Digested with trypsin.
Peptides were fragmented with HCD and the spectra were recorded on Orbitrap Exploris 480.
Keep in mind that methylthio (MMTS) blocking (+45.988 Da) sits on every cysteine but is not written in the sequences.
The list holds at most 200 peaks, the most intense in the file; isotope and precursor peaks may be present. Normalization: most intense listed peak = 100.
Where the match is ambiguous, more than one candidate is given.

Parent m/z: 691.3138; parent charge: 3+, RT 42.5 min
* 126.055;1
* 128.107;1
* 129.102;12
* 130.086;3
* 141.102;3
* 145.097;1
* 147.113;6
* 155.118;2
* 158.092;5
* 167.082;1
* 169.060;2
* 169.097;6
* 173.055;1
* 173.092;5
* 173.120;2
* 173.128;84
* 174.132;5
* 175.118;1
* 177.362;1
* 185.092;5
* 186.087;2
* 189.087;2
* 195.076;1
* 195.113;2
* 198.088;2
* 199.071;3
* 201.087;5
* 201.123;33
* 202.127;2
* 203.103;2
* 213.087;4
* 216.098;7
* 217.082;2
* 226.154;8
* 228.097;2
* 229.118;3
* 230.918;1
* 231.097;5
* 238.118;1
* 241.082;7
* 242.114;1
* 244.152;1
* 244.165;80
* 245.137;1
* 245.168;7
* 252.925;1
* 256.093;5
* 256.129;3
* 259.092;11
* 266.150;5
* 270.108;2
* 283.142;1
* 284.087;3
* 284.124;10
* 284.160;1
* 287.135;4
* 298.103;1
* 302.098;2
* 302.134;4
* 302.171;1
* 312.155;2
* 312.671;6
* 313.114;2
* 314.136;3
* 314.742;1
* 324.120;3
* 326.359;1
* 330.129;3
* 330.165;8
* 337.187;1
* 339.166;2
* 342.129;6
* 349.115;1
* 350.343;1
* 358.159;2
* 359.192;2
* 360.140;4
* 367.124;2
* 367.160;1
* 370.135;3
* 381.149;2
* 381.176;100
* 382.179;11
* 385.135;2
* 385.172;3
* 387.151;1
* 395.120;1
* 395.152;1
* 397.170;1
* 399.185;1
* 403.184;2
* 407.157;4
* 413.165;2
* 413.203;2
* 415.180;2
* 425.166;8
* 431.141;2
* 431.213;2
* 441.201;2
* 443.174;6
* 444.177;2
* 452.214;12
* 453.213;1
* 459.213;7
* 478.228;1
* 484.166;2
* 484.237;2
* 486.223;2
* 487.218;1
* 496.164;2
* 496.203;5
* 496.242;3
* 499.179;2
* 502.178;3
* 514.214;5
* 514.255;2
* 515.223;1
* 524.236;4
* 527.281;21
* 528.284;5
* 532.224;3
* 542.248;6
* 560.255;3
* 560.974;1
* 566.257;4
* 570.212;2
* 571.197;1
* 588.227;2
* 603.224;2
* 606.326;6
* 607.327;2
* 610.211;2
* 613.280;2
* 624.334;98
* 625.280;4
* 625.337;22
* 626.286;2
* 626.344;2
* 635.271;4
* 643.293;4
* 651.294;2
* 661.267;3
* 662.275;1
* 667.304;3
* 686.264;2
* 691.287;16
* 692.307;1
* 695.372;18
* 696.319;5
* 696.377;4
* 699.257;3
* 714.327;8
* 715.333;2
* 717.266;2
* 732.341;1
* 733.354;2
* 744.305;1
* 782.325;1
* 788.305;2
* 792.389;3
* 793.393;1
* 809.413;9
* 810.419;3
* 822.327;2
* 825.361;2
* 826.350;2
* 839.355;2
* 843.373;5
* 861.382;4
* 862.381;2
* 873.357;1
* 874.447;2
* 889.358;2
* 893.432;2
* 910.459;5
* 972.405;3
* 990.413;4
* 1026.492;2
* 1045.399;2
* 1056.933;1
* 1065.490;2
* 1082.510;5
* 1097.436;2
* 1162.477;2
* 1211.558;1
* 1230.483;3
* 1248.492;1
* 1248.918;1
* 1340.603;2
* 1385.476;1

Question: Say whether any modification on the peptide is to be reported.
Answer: None to report.

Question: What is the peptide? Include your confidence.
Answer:
1) TVEETTAEEGDTNAPPADPK (99%)

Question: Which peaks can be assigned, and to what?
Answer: 147.113 y(1); 244.165 y(2); 359.192 y(3); 527.281 y(5); 624.334 y(6); 312.671 y(6)++; 695.372 y(7); 809.413 y(8); 910.459 y(9); 1082.510 y(11); 1211.558 y(12); 1340.603 y(13); 201.123 b(2); 330.165 b(3); 560.255 b(5); 732.341 b(7); 861.382 b(8); 1162.477 b(11); 129.102 y(1)-H2O; 130.086 y(1)-NH3; 226.154 y(2)-H2O; 413.203 y(4)-NH3; 606.326 y(6)-H2O; 792.389 y(8)-NH3; 893.432 y(9)-NH3; 1065.490 y(11)-NH3; 312.155 b(3)-H2O; 441.201 b(4)-H2O; 542.248 b(5)-H2O; 643.293 b(6)-H2O; 714.327 b(7)-H2O; 843.373 b(8)-H2O; 173.128 a(2); 302.171 a(3); 141.102 int(AP-CO); 145.097 int(TA-CO); 158.092 int(NA-CO); 169.097 int(AP); 173.055 int(GD); 173.092 int(TA); 185.092 int(DP-CO); 186.087 int(NA); 189.087 int(DT-CO); 195.113 int(PP); 198.088 int(TN-H2O); 199.071 int(DT-H2O); 201.087 int(AE); 203.103 int(TT); 213.087 int(DP); 216.098 int(TN); 217.082 int(DT); 229.118 int(VE); 231.097 int(ET); 241.082 int(EE-H2O); 259.092 int(EE); 266.150 int(APP); 283.142 int(NAP); 284.087 int(EGD-H2O); 284.124 int(PAD); 287.135 int(TNA); 302.098 int(EGD); 302.134 int(TAE); 330.129 int(AEE); 337.187 int(APPA); 342.129 int(EET-H2O); 358.159 int(VEE); 360.140 int(EET); 381.176 int(PPAD); 387.151 int(AEEG); 403.184 int(ETTA); 431.141 int(EEGD); 478.228 int(PPADP); 174.132 a(2) M+1; 202.127 b(2) M+1; 245.168 y(2) M+1; 382.179 int(PPAD) M+1; 528.284 y(5) M+1; 607.327 y(6)-H2O M+1; 625.337 y(6) M+1; 626.344 y(6) M+2; 696.377 y(7) M+1; 715.333 b(7)-H2O M+1; 793.393 y(8)-NH3 M+1; 810.419 y(8) M+1; 862.381 b(8) M+1